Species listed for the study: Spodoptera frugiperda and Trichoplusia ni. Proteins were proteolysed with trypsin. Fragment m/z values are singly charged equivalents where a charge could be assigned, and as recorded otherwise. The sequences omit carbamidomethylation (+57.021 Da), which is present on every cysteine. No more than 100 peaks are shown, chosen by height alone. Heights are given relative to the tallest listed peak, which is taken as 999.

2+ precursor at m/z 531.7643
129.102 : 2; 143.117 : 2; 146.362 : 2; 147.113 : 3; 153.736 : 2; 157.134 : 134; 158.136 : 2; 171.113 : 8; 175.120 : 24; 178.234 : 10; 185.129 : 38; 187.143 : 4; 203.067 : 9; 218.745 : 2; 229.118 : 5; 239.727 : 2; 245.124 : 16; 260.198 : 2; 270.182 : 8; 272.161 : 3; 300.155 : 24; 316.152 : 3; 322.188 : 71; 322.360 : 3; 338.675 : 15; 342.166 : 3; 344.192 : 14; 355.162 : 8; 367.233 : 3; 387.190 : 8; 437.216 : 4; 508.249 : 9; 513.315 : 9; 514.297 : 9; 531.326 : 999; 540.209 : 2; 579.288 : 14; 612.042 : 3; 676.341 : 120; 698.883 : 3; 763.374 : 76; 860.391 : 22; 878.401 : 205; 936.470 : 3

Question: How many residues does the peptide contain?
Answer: Residues: 10.

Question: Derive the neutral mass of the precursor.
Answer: It comes to 1061.514 Da, via (m/z − 1.00728) × 2.

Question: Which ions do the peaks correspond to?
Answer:
a2: 157.134
a2 13C: 158.136
y1: 175.120
b2: 185.129
internal DS: 203.067
internal ID: 229.118
a3: 272.161
b3: 300.155
internal IDS: 316.152
y2: 322.188
y6++: 338.675
internal PAAD: 355.162
b4: 387.190
y3: 437.216
y4: 508.249
y5: 579.288
y6: 676.341
y7: 763.374
y8-H2O: 860.391
y8: 878.401

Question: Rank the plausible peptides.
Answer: AIDSPAADFR (prob. 0.99)

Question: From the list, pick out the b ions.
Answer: b2, b3 and b4.